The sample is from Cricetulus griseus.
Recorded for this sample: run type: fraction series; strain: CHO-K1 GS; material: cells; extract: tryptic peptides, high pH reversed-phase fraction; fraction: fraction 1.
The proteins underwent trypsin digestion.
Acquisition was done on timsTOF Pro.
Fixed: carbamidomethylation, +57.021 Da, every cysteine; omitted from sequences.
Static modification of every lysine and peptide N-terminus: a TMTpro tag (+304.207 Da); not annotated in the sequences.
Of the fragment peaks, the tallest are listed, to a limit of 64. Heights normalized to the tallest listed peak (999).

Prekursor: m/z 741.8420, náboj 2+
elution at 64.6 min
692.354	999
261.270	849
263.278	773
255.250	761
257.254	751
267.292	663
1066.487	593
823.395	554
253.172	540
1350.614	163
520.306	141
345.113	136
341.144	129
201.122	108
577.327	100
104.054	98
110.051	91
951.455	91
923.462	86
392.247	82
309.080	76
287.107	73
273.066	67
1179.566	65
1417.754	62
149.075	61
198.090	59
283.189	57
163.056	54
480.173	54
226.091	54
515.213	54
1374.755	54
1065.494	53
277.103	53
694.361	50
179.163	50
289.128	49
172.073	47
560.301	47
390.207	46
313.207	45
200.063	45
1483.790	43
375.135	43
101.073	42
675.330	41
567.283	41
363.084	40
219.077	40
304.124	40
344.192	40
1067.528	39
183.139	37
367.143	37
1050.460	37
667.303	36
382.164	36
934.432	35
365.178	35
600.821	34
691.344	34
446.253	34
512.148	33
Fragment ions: 304.124 y3 +NGN; 392.247 b1 +S; 520.306 b2 +Q; 577.327 b3 +G; 692.354 b4 +D; 823.395 b5 +M; 951.455 b6 +Q; 1066.487 b7 +D; 1179.566 b8 +L; 172.073 y2-18; 515.213 y5-17; 560.301 b3-17; 675.330 b4-17; 934.432 b6-17; 923.462 a6; 375.135 DMQ internal; 104.054 immonium M
Shortlist:
#1 SQGDMQDLNGN, probability 99%
Calculated monoisotopic mass: 1481.6741 Da
Error: -3.1 ppm
Share of listed intensity explained: 32%
Residues the ladder does not order: N9-N11